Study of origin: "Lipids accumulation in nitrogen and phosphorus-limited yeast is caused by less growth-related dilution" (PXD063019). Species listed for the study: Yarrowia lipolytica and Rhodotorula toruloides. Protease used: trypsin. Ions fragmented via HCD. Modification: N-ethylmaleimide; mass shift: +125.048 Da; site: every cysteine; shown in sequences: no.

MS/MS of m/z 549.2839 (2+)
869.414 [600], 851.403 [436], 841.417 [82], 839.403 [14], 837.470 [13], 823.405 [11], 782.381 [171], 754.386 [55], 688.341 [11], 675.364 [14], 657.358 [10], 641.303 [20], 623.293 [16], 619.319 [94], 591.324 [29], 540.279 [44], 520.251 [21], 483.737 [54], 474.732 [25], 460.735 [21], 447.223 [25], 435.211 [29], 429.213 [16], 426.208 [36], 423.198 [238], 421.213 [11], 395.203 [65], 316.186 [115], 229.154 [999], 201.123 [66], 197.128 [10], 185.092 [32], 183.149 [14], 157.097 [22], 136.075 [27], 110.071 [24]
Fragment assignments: {"229.154": "y2+", "316.186": "y3+", "675.364": "y6+", "423.198": "b4+", "520.251": "b5+", "619.319": "b6+", "782.381": "b7+", "869.414": "b8+", "435.211": "b8++", "483.737": "b9++", "657.358": "y6-H2O+", "851.403": "b8-H2O+", "426.208": "b8-H2O++", "474.732": "b9-H2O++", "201.123": "a2+", "395.203": "a4+", "591.324": "a6+", "754.386": "a7+", "841.417": "a8+", "540.279": "precursor-H2O++", "157.097": "SP-CO internal", "185.092": "SP internal", "197.128": "PV internal", "447.223": "PVYS internal", "110.071": "immonium H", "136.075": "immonium Y"}
Best match: DLGHPVYSPL
Confidence: confident
Other possibilities: none
PTMs: none
Monoisotopic mass: 1096.5553 Da
Precursor error: -1.9 ppm
Bonds covered: 6 of 9
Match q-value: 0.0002
Observed mass: 1096.553 Da
Cleavage: one end was not made by the enzyme
Residues whose order the peaks leave open: D1-H4